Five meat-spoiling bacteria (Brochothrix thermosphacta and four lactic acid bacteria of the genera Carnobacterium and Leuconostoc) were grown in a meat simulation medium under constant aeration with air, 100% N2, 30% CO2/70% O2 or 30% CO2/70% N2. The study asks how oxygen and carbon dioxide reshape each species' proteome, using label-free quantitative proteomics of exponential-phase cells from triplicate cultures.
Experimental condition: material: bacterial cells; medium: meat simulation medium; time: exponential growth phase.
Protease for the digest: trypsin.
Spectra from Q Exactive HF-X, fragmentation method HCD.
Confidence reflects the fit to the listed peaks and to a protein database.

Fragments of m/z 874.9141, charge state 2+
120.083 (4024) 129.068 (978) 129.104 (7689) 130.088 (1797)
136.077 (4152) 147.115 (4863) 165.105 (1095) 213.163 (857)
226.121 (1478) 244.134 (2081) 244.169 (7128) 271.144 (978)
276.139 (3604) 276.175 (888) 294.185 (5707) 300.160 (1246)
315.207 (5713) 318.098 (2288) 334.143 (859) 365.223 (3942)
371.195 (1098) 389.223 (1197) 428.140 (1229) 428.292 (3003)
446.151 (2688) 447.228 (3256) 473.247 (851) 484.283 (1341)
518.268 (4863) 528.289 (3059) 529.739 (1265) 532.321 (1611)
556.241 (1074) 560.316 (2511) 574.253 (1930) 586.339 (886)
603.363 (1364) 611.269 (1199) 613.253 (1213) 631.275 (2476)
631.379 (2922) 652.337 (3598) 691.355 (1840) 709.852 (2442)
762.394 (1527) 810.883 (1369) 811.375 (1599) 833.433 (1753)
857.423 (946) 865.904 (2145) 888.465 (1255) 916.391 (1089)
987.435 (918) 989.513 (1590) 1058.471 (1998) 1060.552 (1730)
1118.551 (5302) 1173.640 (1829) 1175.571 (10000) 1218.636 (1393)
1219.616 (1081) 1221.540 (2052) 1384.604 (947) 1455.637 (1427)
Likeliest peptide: GASDDKGPGMAAYYAFK [confident, 99%]
PTMs: none; Calculated mass: 1747.7876 Da; Precursor mass error: +14.9 ppm; Explained intensity: 58%; Cleavages seen: 12 of 16; Precursor neutral mass: 1747.814 Da; Order not shown by the fragments: G1-A2, S3-D4, P8-M10
Assignments:
  147.115 y1
  294.185 y2
  365.223 y3
  528.289 y4
  691.355 y5
  762.394 y6
  833.433 y7
  1118.551 y10
  1175.571 y11
  652.337 y12^2
  709.852 y13^2
  810.883 y15^2
  129.068 b2
  574.253 b6
  631.275 b7
  916.391 b10
  987.435 b11
  1058.471 b12
  529.739 b12^2
  1221.540 b13
  611.269 b13^2
  1384.604 b14
  1455.637 b15
  129.104 y1-H2O
  130.088 y1-NH3
  276.175 y2-H2O
  556.241 b6-H2O
  865.904 prec-H2O^2
  244.134 internal DK
  318.098 internal SDD
  120.083 Imm-F
  136.077 Imm-Y